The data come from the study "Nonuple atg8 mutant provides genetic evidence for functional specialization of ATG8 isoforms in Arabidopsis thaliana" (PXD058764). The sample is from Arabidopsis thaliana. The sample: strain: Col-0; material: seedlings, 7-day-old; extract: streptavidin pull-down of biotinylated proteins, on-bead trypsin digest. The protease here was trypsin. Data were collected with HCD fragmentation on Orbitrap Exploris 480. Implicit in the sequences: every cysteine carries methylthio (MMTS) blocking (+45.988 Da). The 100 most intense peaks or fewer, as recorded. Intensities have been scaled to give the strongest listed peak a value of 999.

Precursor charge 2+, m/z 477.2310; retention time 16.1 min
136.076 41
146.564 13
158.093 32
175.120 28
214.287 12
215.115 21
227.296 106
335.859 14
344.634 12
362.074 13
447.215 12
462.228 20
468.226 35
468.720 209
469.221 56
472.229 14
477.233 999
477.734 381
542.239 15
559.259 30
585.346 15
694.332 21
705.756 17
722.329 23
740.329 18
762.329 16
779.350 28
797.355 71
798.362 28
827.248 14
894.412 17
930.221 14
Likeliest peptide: RGGSGGSYGR (prob. 99%)
Mods: none
Calculated mass: 952.4475 Da
Explained intensity: 88%
Bond coverage: 6 of 9
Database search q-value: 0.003
Protein: Keratin, type I cytoskeletal 9 (KRT9, P35527)
Residues: 478-487
Taxon: Homo sapiens
Specificity: one end was not made by the enzyme
Order taken from the database: G3-G6
Peak identities: imm. Y (136.08), y1-NH3 (158.09), y1 (175.12), y2-NH3 (215.12), p-H2O++ (468.23), p-NH3++ (468.72), p-NH3++ 13C (469.22), b6 (472.23), p++ (477.23), p++ 13C (477.73), b7-NH3 (542.24), b7 (559.26), a8 (694.33), b8 (722.33), y8 (740.33), b9-NH3 (762.33), b9 (779.35), y9 (797.36), y9 13C (798.36)